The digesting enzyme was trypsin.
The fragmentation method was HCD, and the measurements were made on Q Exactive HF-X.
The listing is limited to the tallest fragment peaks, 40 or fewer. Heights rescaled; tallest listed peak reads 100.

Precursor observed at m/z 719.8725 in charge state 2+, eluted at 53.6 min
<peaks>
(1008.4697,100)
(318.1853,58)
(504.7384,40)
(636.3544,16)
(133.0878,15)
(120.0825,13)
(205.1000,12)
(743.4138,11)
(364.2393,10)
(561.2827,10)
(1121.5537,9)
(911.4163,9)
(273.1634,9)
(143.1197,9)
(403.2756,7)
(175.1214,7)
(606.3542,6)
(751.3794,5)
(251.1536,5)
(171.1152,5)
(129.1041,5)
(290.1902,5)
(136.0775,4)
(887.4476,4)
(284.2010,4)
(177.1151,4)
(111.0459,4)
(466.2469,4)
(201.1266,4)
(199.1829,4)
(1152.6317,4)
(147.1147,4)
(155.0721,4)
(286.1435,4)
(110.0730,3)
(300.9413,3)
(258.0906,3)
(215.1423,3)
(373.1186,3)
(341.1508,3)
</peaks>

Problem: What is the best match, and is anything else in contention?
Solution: {"FGILPC(+57.02)DGIYQR": "secure, 99%"}

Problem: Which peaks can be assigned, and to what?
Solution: 175.12 y1+, 466.25 y3+, 636.35 y5+, 751.38 y6+, 911.42 y7+, 1008.47 y8+, 504.74 y8++, 1121.55 y9+, 561.28 y9++, 205.10 b2+, 318.19 b3+, 290.19 a3+, 143.12 internal-GI-CO, 171.12 internal-GI, 284.20 internal-GIL, 286.14 internal-DGI, 120.08 imm. F, 136.08 imm. Y

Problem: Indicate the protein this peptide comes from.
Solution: Peptidoglycan binding-like domain-containing protein (BN424_mp0034, A0A1Z5AWZ8, Carnobacterium maltaromaticum), residues 96 to 107.